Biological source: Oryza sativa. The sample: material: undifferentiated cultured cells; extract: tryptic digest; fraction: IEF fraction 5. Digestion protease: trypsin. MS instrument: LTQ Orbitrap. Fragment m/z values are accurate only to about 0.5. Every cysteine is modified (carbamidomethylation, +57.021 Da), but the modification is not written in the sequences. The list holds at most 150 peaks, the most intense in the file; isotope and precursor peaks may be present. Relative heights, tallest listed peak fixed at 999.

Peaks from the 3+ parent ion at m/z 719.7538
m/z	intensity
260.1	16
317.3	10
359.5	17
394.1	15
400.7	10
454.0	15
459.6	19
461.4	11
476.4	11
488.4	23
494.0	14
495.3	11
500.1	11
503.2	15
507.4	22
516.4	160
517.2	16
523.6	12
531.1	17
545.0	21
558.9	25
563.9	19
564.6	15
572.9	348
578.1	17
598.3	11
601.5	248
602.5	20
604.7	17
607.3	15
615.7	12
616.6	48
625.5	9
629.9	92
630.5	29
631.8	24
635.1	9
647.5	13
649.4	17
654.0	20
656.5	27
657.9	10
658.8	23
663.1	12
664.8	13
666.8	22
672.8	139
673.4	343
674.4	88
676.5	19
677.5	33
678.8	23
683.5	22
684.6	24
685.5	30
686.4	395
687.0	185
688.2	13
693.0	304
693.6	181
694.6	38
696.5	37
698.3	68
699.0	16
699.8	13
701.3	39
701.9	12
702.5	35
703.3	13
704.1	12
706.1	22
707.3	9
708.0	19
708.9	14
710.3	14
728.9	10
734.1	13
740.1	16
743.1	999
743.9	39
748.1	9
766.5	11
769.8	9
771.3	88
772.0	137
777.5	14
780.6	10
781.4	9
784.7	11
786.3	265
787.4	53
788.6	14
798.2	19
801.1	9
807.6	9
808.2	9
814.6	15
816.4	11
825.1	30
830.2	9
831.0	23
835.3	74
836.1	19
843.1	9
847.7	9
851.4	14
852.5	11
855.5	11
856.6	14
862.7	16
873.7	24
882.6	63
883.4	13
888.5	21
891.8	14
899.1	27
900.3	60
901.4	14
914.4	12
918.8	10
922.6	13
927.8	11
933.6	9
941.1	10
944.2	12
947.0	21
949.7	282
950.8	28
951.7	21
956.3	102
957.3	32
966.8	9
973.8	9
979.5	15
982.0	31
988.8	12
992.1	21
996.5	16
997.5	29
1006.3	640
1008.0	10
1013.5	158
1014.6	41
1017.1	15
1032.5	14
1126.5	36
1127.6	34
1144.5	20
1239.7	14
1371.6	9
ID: KQHPPVCAILGGILGQEVIK
ID confidence: 0.99
Chemical formula: C97H165N27O26S
Mass error: +11.9 ppm
Explained intensity: 58%
Cleavages seen: 10 of 19
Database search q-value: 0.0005
Measured neutral mass: 2156.240 Da
Fragment matches: b14 2+ 743.1, b19 2+ 1006.3, b13 2+ 686.4, b10 2+ 572.9, y6 673.4, b18 2+ 949.7, y7 786.3, b11 2+ 601.5, b9 2+ 516.4, y10 1013.5, y9 956.3, b12 2+ 629.9, y6 iso1 674.4, b15 2+ 771.3, b16 2+ 835.3, y7 iso1 787.4, y10 iso1 1014.6, y9 iso1 957.3, y4 488.4, y10 2+ 507.4